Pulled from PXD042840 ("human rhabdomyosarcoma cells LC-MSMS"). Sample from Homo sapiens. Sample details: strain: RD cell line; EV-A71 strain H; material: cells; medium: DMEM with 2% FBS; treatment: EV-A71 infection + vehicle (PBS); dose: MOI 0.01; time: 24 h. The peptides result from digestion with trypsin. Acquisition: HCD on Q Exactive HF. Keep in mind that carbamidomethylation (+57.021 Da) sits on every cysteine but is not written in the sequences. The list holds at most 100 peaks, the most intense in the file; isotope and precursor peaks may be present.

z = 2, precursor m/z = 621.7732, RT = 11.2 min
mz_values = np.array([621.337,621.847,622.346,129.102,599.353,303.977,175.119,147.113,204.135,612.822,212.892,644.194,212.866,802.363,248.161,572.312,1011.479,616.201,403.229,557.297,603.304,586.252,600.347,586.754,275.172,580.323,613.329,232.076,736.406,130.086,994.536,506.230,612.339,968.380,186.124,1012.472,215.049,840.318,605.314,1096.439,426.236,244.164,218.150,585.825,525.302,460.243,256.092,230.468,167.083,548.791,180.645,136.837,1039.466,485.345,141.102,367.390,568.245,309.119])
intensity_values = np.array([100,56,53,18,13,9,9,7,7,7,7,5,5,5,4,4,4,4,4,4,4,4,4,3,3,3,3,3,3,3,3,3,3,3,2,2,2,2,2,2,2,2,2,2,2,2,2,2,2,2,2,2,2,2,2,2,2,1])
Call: ACDCHPVGAAGK
Estimated probability: 0.99
Monoisotopic mass: 1241.5281 Da
Share of listed intensity explained: 22%
Cleavages seen: 8 of 11
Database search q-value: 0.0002
Observed mass: 1241.532 Da
Order taken from the database: D3-C4, P6-V7, G8-A9
Assignments:
129.102,y1-H2O+
599.353,y7+
147.113,y1+
204.135,y2+
644.194,b5+
1011.479,y10+
616.201,a5+
403.229,y5+
586.252,y11++
586.754,y11++ isotope
275.172,y3+
232.076,b2+
736.406,y8+
130.086,y1-NH3+
506.230,y10++
968.380,b9+
186.124,y2-H2O+
840.318,b7+
1096.439,b11+